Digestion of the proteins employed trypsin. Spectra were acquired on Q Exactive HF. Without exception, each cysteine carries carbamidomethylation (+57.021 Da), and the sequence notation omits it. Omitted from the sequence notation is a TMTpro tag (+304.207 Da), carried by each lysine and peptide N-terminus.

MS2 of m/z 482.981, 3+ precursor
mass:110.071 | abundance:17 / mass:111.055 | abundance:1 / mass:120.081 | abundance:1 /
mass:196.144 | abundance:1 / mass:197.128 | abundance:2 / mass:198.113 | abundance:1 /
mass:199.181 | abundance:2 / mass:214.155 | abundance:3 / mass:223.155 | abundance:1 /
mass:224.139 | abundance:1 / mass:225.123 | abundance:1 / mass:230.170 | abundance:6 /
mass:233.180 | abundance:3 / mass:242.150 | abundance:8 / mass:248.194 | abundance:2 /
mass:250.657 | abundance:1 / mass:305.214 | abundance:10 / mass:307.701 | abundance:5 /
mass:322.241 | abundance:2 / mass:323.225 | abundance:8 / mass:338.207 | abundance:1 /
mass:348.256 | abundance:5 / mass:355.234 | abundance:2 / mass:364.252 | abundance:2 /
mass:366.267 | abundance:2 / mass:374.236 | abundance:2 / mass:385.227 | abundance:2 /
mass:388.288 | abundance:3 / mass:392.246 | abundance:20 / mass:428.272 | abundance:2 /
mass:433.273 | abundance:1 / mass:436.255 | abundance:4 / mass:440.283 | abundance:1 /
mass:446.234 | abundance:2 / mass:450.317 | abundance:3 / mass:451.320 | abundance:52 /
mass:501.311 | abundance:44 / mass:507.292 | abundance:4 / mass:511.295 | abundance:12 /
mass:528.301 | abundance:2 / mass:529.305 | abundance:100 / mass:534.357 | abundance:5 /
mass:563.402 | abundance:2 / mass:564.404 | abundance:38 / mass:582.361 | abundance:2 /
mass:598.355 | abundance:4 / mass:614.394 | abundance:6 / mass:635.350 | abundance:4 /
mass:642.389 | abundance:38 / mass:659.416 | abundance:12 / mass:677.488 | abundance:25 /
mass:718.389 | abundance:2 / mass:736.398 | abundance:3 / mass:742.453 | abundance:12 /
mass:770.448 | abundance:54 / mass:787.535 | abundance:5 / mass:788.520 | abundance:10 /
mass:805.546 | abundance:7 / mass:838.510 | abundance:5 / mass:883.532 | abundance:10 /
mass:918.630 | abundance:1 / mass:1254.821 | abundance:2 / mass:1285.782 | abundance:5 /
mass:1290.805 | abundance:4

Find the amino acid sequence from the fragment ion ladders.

The precursor sits at m/z 482.981 with charge 3+, so the neutral mass is 1445.921 Da.

In the y series, reading runs from the C-terminus and begins at water plus a proton (19.018):
y1 451.320: +432.302 = K(+304.21)
y2 564.404: +113.084 = L/I
y3 677.488: +113.084 = L/I
y4 805.546: +128.058 = Q
y5 918.630: +113.084 = L/I
End of the y ladder to MH+: 528.30 = a gap that may be H + S, after taking off the terminal +304.21 (this step gives no order)

Here is the b series, read from the N-terminus and starting from a proton (1.007):
b1 392.246: +391.239 = S with the terminal +304.21
b2 529.305: +137.059 = H
b3 642.389: +113.084 = L/I
b4 770.448: +128.059 = Q
b5 883.532: +113.084 = L/I
Last b -> MH+ - H2O (whole peptide): 545.39 = a gap that may be K(+304.21) + L/I (this step gives no order)

The assignment is SHLQLIK, and calculation gives its mass as 1445.922 Da. The masses do not tell L from I, so that choice is not read from the ladders.

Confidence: 99%
Annotation: 451.320 -> y1; 564.404 -> y2; 677.488 -> y3; 805.546 -> y4; 918.630 -> y5; 392.246 -> b1; 529.305 -> b2; 642.389 -> b3; 770.448 -> b4; 883.532 -> b5; 787.535 -> y4-H2O; 788.520 -> y4-NH3; 511.295 -> b2-H2O; 364.252 -> a1; 501.311 -> a2; 614.394 -> a3; 742.453 -> a4; 214.155 -> int(LQ-CO); 242.150 -> int(LQ); 355.234 -> int(LQL); 110.071 -> immonium H; 305.214 -> cleaved tag